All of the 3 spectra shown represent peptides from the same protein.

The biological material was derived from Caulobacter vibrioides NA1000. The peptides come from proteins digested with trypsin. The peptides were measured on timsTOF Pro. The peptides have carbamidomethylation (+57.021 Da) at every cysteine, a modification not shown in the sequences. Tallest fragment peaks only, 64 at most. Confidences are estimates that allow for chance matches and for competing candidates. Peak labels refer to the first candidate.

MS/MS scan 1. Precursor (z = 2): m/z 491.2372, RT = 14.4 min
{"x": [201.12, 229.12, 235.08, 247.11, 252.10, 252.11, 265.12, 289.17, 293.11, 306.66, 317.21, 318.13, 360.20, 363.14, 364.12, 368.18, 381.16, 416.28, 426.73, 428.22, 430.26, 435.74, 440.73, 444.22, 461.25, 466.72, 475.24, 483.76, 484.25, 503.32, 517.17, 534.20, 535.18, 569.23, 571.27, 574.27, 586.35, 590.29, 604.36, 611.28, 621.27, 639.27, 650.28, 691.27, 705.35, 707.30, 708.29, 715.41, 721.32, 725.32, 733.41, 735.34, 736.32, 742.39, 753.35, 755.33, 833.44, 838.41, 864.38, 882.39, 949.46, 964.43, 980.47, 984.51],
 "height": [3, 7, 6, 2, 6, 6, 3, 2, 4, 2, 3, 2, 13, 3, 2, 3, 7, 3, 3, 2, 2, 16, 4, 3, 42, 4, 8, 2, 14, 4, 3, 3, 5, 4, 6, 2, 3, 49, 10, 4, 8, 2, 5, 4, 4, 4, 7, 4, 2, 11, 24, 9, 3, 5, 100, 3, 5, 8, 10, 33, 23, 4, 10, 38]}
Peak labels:
289.17	y2+
360.20	y3+
461.25	y4+
590.29	y5+
753.35	y6+
882.39	y7+
229.12	b2+
444.22	y4-NH3+
735.34	y6-H2O+
736.32	y6-NH3+
368.18	y6-H2O++
864.38	y7-H2O+
201.12	a2+
Peptide: VEYETANR (99%)

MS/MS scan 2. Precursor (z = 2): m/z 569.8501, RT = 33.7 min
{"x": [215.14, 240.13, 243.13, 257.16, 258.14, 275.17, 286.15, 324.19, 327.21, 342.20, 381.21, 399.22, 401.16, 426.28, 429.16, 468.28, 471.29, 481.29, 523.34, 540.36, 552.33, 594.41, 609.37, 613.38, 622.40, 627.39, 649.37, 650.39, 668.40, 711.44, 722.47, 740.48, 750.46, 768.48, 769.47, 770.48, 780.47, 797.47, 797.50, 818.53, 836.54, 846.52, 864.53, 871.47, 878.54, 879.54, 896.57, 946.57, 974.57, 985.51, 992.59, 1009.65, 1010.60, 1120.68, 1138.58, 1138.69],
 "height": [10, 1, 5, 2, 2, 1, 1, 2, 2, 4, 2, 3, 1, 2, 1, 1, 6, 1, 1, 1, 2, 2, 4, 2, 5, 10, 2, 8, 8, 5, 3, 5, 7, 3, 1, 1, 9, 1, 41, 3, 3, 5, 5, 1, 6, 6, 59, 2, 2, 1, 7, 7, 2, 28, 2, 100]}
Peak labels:
275.17	y2+
471.29	y4+
627.39	y5+
740.48	y6+
797.50	y7+
896.57	y8+
1009.65	y9+
243.13	b2+
342.20	b3+
399.22	b4+
668.40	b6+
864.53	b8+
992.59	b9+
257.16	y2-H2O+
258.14	y2-NH3+
780.47	y7-NH3+
879.54	y8-NH3+
324.19	b3-H2O+
381.21	b4-H2O+
650.39	b6-H2O+
846.52	b8-H2O+
974.57	b9-H2O+
215.14	a2+
836.54	a8+
1138.69	parent+
327.21	internal GIR
426.28	internal VGIR
481.29	internal RPVQ
Peptide: EIVGIRPVQK (99%)

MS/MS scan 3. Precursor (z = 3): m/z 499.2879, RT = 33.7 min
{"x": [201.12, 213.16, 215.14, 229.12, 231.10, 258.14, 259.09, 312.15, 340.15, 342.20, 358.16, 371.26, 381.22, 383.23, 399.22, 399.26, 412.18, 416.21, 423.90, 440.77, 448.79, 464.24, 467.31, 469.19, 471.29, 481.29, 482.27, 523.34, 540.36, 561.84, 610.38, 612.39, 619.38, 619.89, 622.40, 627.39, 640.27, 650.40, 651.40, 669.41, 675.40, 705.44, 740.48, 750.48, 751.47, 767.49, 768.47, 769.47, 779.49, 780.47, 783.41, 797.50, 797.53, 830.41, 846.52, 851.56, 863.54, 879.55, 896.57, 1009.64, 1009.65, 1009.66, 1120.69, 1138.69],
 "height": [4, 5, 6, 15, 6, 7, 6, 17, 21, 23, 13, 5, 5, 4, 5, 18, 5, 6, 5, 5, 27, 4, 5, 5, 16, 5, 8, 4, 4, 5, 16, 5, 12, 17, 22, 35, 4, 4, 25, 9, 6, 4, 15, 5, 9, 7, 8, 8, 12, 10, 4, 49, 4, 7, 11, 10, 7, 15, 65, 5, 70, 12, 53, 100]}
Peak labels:
471.29	y4+
627.39	y5+
740.48	y6+
797.50	y7+
896.57	y8+
448.79	y8++
1009.65	y9+
1138.69	y10+
619.38	y11++
259.09	b2+
358.16	b3+
258.14	y2-NH3+
780.47	y7-NH3+
1120.69	y10-H2O+
340.15	b3-H2O+
469.19	b4-H2O+
231.10	a2+
201.12	internal EV-CO
229.12	internal EV
342.20	internal VEI
399.22	internal EIVG
481.29	internal RPVQ
619.89	y11++ iso1
Peptide: EEVEIVGIRPVQK (99%)

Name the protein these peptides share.
Elongation factor Tu (tufA, Q99QM0).

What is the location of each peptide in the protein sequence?
VEYETANR (68-75), EEVEIVGIRPVQK (243-255), EIVGIRPVQK (246-255).

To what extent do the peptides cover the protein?
21 of 396 residues covered (5%).